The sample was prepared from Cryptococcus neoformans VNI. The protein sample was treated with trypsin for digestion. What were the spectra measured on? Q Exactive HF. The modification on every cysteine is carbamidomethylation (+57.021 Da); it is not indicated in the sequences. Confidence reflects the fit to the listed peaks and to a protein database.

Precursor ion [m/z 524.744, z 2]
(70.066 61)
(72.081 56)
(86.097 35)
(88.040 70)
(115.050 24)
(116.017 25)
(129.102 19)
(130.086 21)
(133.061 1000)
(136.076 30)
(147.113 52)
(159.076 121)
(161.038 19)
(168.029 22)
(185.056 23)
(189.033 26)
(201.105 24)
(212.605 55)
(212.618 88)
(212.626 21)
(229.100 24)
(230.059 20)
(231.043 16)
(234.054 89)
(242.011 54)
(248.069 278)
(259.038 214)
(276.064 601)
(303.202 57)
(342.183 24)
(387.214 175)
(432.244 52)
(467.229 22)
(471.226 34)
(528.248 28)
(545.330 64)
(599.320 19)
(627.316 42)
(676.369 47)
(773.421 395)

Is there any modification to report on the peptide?
No, none.

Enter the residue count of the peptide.
Length: 9 residues.

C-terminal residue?
It is lysine (K).

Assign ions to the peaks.
mz,ion
147.113,y1
303.202,y3
432.244,y4
545.330,y5
676.369,y6
773.421,y7
387.214,y7^2+
467.229,y8^2+
276.064,b2
129.102,y1-H2O
130.086,y1-NH3
88.040,a1
248.069,a2
201.105,internal PM-CO
229.100,internal PM
342.183,internal PML
471.226,internal PMLE
528.248,internal PMLEG
627.316,internal PMLEGV
70.066,imm. P
72.081,imm. V
86.097,imm. L/I

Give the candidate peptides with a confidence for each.
DCPMLEGVK
Probability: 0.99

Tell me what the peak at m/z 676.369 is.
m/z 676.369 is assigned as y6, that is, the last 6 residues (MLEGVK), charge 1+.

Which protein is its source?
Large subunit ribosomal protein L9e (CNAG_00034, J9VDR3), residues 126 to 134.

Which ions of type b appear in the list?
b2.

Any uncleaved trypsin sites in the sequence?
Missed sites: 0.